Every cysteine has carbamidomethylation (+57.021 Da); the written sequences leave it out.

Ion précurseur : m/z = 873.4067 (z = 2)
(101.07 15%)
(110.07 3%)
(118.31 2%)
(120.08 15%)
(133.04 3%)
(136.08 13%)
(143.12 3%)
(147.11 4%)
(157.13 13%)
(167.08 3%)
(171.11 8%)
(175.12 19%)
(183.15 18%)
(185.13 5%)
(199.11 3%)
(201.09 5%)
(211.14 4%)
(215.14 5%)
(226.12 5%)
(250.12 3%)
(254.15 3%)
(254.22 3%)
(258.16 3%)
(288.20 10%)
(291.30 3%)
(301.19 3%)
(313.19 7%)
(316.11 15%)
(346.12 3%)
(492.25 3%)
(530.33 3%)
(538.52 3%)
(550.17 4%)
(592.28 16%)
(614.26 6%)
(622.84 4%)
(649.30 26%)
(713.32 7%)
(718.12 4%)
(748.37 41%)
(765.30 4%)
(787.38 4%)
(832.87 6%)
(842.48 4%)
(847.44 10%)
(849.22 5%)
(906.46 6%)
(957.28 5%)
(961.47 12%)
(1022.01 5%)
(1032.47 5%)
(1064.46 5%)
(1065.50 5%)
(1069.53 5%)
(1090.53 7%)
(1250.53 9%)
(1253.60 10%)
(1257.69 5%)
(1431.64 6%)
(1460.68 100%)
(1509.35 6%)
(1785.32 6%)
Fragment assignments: 175.12 = y1 | 288.20 = y2 | 530.33 = y4 | 906.46 = y7 | 1069.53 = y8 | 316.11 = b3 | 101.07 = imm Q | 136.08 = imm Y
Assignment: EDALTM[Oxidation]YTQM[Oxidation]LELR
Chance of being right: 90%
Chemical formula: C73H120N18O27S2
Theoretical neutral mass: 1744.8012 Da
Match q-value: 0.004
Protein: Pyruvate dehydrogenase E1 component subunit alpha (Pdha2, Q9W4H4)
Neutral mass: 1744.799 Da
Stretches of unproven order: E1-A3, L4-M6, T8-M10, L11-E12

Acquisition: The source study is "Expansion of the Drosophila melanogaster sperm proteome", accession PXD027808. The sample was prepared from Drosophila melanogaster. Conditions of this sample: strain: w1118; material: sperm from seminal vesicles; time: 7 days old; medium: cornmeal medium. The digest was prepared with trypsin. Instrument of acquisition: Q Exactive.